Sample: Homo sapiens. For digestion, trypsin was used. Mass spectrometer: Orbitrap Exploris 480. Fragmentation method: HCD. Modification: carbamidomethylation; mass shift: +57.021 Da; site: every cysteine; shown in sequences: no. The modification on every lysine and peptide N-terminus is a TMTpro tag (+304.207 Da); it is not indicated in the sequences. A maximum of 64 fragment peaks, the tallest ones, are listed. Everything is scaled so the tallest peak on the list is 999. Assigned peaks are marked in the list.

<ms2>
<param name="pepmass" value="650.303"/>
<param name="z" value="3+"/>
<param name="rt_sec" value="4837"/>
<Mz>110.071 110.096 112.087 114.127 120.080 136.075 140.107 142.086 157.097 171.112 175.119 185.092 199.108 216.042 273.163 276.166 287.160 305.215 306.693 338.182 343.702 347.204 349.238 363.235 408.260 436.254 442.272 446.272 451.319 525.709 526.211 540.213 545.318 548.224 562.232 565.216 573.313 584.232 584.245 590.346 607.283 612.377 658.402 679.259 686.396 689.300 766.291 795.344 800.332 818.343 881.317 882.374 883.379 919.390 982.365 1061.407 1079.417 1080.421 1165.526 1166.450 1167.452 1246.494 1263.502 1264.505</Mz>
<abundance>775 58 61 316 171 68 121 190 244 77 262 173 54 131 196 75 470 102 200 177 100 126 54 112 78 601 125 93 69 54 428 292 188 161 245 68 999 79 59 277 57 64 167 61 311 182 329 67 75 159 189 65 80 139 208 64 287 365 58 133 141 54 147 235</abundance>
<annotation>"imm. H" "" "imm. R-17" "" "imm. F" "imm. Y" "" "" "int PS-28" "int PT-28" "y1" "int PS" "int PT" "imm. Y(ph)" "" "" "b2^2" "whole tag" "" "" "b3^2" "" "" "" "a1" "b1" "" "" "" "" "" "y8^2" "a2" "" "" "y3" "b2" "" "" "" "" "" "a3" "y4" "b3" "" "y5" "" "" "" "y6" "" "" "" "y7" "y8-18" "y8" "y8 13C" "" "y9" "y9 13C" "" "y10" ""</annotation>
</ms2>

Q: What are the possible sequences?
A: {"MHLPSPTDSNFY(ph)R": "99%"}

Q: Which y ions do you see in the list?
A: y1, y3, y4, y5, y6, y7, y8, y9 and y10.

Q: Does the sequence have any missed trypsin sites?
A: The peptide contains none.

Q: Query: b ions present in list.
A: b1, b2 and b3.

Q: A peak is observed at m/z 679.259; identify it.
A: You are looking at y4 at m/z 679.259, which corresponds to the last 4 residues (NFYR), charge 1+.